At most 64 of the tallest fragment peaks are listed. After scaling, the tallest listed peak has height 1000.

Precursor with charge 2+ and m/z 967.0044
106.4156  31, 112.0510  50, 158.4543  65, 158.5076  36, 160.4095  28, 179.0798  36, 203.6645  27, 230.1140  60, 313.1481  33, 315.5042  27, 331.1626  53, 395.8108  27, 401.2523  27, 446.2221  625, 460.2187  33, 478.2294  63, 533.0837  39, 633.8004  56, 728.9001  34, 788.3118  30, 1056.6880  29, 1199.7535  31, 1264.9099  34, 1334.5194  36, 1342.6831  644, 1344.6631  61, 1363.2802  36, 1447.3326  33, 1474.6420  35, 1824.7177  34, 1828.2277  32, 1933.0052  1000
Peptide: TQTFIPGKDAALEDSIAR (prob. 0.60)
Measured neutral mass: 1931.994 Da
Fragment assignments: 1933.0052 is parent; 1342.6831 is y13; 478.2294 is b4; 230.1140 is b2; 331.1626 is b3; 313.1481 is b3-H2O; 460.2187 is b4-H2O

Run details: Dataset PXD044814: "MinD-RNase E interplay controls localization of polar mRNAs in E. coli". Sample species: Escherichia coli. Experimental condition: strain: chi1488 (minicell-producing); material: minicells (cell poles); extract: anti-GFP pull-down of MS2-GFP-bound RNA, on-bead tryptic digest. Proteins were proteolysed with trypsin. Spectra were acquired on Q Exactive Plus. The software merged each recognised isotope cluster into one peak at charge 1.